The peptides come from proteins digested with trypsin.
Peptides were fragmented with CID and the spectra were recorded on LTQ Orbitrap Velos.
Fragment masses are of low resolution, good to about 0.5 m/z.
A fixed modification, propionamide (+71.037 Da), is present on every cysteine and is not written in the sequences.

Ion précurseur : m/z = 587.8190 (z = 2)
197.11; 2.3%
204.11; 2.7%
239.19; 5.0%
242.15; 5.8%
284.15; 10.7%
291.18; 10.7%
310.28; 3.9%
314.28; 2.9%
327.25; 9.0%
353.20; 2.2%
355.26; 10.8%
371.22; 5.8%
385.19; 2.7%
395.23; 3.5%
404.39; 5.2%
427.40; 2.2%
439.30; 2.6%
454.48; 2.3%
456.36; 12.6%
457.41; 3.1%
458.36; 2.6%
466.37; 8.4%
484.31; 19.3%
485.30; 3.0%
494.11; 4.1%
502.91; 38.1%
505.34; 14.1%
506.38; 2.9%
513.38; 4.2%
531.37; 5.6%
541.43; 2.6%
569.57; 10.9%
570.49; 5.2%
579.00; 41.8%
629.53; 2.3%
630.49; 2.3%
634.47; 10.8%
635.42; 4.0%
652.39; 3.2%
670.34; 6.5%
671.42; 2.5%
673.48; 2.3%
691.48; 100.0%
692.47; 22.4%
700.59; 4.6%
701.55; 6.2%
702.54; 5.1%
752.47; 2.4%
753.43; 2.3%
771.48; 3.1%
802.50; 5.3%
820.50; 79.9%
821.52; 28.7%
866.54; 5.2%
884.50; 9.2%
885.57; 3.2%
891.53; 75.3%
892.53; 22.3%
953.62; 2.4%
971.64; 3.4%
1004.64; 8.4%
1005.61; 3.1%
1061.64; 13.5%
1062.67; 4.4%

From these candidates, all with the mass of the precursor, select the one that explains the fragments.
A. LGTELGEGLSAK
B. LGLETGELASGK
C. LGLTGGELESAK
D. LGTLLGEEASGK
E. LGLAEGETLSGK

The answer is LGLAEGETLSGK, option E.

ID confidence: firm
Ions assigned: 204.11 y2, 284.15 b3, 291.18 y3, 327.25 a4, 355.26 b4, 404.39 y4, 456.36 a5, 466.37 b5-H2O, 484.31 b5, 485.30 b5 isotope, 502.91 y10++, 505.34 y5, 506.38 y5 isotope, 513.38 a6, 531.37 y11++, 541.43 b6, 579.00 precursor-H2O++, 634.47 y6, 635.42 y6 isotope, 652.39 b7-H2O, 670.34 b7, 671.42 b7 isotope, 673.48 y7-H2O, 691.48 y7, 692.47 y7 isotope, 771.48 b8, 802.50 y8-H2O, 820.50 y8, 821.52 y8 isotope, 866.54 b9-H2O, 884.50 b9, 885.57 b9 isotope, 891.53 y9, 892.53 y9 isotope, 953.62 b10-H2O, 971.64 b10, 1004.64 y10, 1005.61 y10 isotope, 1061.64 y11, 1062.67 y11 isotope